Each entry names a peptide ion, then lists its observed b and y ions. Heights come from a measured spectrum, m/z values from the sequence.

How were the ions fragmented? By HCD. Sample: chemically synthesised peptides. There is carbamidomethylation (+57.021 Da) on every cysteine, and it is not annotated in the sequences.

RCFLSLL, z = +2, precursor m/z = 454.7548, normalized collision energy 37
132.102, int 691 = y1
245.186, int 277 = y2
317.139, int 181 = b2
464.207, int 730 = b3
577.292, int 375 = b4
664.324, int 1000 = b5
777.408, int 161 = b6

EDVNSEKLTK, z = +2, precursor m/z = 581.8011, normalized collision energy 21
147.113, int 201 = y1
245.077, int 233 = b2
248.160, int 145 = y2
344.145, int 114 = b3
361.245, int 86 = y3
410.232, int 51 = y7++
458.188, int 39 = b4
459.766, int 1000 = y8++
489.340, int 134 = y4
517.280, int 204 = y9++
618.382, int 57 = y5
674.263, int 73 = b6
705.414, int 177 = y6
819.457, int 311 = y7
915.442, int 69 = b8
918.525, int 96 = y8
1016.490, int 126 = b9

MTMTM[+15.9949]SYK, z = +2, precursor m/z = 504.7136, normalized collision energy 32
147.113, int 89 = y1
233.095, int 454 = b2
310.176, int 82 = y2
323.149, int 9 = y5++
364.136, int 12 = b3
388.669, int 41 = y6++
397.208, int 171 = y3
439.193, int 23 = y7++
465.184, int 28 = b4
544.244, int 144 = y4
612.219, int 40 = b5
645.291, int 593 = y5
776.332, int 1000 = y6
877.379, int 907 = y7

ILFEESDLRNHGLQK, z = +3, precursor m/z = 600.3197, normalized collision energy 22
147.113, int 10 = y1
227.175, int 182 = b2
275.171, int 3 = y2
374.244, int 14 = b3
445.277, int 5 = y4
483.286, int 46 = y8++
503.286, int 5 = b4
540.799, int 3 = y9++
584.315, int 21 = y10++
632.329, int 4 = b5
648.836, int 58 = y11++
713.358, int 130 = y12++
786.892, int 1000 = y13++
826.923, int 6 = b14++
834.388, int 13 = b7
843.434, int 171 = y14++
965.564, int 2 = y8

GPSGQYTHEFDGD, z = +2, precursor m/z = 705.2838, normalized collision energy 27
134.045, int 147 = y1
155.081, int 442 = b2
191.066, int 246 = y2
242.114, int 342 = b3
299.135, int 101 = b4
306.093, int 267 = y3
427.194, int 183 = b5
453.162, int 134 = y4
479.207, int 160 = b9++
552.741, int 174 = b10++
610.254, int 1000 = b11++
638.765, int 244 = b12++
676.773, int 264 = y12++
719.263, int 279 = y6
820.311, int 292 = y7
828.363, int 225 = b8
957.406, int 218 = b9
983.374, int 489 = y8
1104.474, int 283 = b10
1111.433, int 115 = y9
1168.454, int 340 = y10
1255.486, int 418 = y11

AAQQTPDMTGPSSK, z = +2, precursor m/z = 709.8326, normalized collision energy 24
143.081, int 138 = b2
147.113, int 54 = y1
234.145, int 67 = y2
271.140, int 163 = b3
399.199, int 101 = b4
460.213, int 66 = y9++
475.251, int 83 = y5
500.246, int 288 = b5
576.299, int 55 = y6
638.796, int 142 = y12++
919.419, int 1000 = y9
1020.467, int 349 = y10
1148.525, int 155 = y11

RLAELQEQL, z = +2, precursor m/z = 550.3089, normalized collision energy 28
132.102, int 103 = y1
260.160, int 138 = y2
270.192, int 27 = b2
292.182, int 54 = b5++
341.230, int 67 = b3
356.211, int 157 = b6++
389.203, int 47 = y3
420.732, int 253 = b7++
470.272, int 337 = b4
484.762, int 42 = b8++
517.262, int 18 = y4
583.356, int 618 = b5
630.346, int 12 = y5
711.415, int 1000 = b6
840.457, int 667 = b7
968.516, int 249 = b8